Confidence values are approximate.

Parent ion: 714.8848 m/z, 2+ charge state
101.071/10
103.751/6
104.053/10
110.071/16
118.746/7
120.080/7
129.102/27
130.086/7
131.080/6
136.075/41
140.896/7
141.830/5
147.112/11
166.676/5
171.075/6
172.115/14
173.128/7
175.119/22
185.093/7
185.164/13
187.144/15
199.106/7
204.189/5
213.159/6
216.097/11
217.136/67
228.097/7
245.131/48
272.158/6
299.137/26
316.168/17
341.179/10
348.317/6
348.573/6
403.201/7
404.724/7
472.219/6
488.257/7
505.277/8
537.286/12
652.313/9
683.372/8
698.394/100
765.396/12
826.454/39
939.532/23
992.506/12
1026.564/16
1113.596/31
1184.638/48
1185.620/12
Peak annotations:
ion	m/z
y1+ +R	175.119
y4+ +QNA	488.257
y6+ +PI	698.394
y7+ +Q	826.454
y8+ +I	939.532
y9+ +S	1026.564
y10+ +S	1113.596
y11+ +A	1184.638
b2+ +MI	245.131
b3+ +A	316.168
b4+ +S	403.201
y9-NH3++	505.277
b5-H2O+	472.219
a2+	217.136
int. IAS	272.158
immonium Q	101.071
immonium M	104.053
Peptide matches:
1. MIASSIQPIQNAR (0.99)
Molecular formula: C60H105N19O19S; Monoisotopic mass: 1427.7555 Da; Share of listed intensity explained: 56%; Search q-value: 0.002; Protein: glutathione transferase (AXG93_4874s1100, A0A176WF49); Location: 114-126; Organism: Marchantia polymorpha; Order not fixed by the main ion series: M1-I2, P8-I9, Q10-A12

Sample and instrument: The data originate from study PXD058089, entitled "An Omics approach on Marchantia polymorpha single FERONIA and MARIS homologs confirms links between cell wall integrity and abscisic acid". The sample originates from Marchantia polymorpha. Experimental condition: run type: fraction series; material: thallus with rhizoids; pooled conditions: Tak-1, Tak-2, Mpfer-1, Mpmri-1; extract: strong cation exchange fractionation; fraction: SCX fraction 7. Proteins were digested with trypsin. Run on Q Exactive Plus, fragmented with HCD.